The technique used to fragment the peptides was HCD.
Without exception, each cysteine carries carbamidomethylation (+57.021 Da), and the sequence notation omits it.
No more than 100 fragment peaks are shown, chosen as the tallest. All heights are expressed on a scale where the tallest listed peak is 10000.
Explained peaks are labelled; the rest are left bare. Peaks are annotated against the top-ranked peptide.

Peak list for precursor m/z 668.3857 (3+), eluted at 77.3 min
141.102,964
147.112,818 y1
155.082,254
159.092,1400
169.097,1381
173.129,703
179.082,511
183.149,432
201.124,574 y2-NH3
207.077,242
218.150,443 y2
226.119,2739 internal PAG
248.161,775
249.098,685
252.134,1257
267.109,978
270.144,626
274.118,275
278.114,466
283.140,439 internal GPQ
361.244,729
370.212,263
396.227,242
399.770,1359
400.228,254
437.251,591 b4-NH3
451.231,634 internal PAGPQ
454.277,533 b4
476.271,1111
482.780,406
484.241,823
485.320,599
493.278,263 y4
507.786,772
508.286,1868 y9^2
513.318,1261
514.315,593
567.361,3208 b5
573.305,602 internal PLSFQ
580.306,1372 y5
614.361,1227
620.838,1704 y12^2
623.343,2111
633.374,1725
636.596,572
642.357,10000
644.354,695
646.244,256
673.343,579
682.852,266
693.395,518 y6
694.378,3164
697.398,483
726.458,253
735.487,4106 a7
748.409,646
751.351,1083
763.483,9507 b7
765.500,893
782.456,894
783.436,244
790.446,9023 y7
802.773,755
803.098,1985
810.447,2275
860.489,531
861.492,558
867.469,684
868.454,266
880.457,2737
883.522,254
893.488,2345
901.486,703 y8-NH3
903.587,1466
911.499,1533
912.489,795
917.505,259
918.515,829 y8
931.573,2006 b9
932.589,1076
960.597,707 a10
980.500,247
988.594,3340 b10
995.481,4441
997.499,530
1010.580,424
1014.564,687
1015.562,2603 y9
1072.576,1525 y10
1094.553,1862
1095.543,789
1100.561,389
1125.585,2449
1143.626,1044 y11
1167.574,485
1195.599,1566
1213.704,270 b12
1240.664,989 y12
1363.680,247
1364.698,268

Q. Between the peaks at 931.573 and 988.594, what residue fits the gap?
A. Difference 57.021, in line with glycine (G) (residue mass 57.021).

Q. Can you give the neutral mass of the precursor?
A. The expression (m/z − 1.00728) × 3 evaluates to 2002.135 Da.

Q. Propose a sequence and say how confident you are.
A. {"[Acetyl]-AARLLPVPAGPQPLSFQAK": "99%"}

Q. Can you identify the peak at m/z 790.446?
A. m/z 790.446 corresponds to y7, i.e. the last 7 residues (PLSFQAK), charge 1+.

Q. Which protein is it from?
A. Zinc finger protein 250 (ZNF250, P15622), residues 3 to 21.

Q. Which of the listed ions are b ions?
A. b4, b5, b7, b9, b10 and b12.